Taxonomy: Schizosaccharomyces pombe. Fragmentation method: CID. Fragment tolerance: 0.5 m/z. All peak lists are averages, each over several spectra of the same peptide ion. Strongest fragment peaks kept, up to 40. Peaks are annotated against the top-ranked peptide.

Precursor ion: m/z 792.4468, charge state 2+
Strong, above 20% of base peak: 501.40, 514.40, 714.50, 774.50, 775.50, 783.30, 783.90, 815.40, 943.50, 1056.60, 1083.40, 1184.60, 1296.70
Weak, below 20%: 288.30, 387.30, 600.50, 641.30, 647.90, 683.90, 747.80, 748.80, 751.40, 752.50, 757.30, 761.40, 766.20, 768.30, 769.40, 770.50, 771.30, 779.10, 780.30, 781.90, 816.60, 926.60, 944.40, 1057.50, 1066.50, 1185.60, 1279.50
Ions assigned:
288.30	y(2)
387.30	y(3)
501.40	y(4)
600.50	y(5)
641.30	b(6)
714.50	y(6)
751.40	b(7)-H2O
769.40	b(7)
783.30	precursor-H2O++
815.40	y(7)
816.60	y(7) isotope
943.50	y(8)
944.40	y(8) isotope
1056.60	y(9)
1057.50	y(9) isotope
1066.50	b(10)-NH3
1083.40	b(10)
1184.60	y(10)
1185.60	y(10) isotope
1279.50	b(12)-NH3
1296.70	b(12)
Sequences that fit:
  LSAQQLQTNVNVLR 0.99
Calculated monoisotopic mass: 1582.8791 Da
Backbone bonds with an ion: 9 of 13
Source protein: Uncharacterized protein P8B7.02 (SPBP8B7.02, O94252)
Location: 132-145
Species: Schizosaccharomyces pombe